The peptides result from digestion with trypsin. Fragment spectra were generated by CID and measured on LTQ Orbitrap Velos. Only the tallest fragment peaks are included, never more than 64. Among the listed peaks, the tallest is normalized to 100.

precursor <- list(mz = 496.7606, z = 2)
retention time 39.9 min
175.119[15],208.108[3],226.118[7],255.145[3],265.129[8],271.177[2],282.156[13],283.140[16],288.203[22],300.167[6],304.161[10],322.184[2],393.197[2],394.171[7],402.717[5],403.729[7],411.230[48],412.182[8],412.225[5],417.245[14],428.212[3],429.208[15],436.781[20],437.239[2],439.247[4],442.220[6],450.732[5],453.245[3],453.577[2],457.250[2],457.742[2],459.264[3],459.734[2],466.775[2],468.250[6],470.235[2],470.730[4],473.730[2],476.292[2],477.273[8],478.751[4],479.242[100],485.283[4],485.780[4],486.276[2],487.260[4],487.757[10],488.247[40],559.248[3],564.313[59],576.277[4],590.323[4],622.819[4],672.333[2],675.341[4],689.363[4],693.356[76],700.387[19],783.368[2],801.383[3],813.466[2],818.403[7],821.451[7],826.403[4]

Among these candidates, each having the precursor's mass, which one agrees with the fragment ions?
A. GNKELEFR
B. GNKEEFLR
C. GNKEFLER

Candidate C, GNKEFLER. Count the b and y ions that match: 10 for A, 10 for B and 13 for C.

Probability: 99%
Fragment assignments: {"y5": 693.356, "y4": 564.313, "y6^2": 411.230, "prec-NH3^2": 488.247, "b3-NH3": 283.140, "b4": 429.208, "y1": 175.119, "y3": 417.245, "b3-H2O": 282.156, "y2": 304.161, "prec-H2O^2": 487.757, "b4-NH3": 412.182, "y6": 821.451, "b7": 818.403, "y7^2": 468.250, "b3": 300.167, "y6-NH3^2": 402.717, "y5-H2O": 675.341, "b6": 689.363, "b5": 576.277, "b7-NH3": 801.383, "b5-NH3": 559.248, "b6-NH3": 672.333, "y7-NH3^2": 459.734}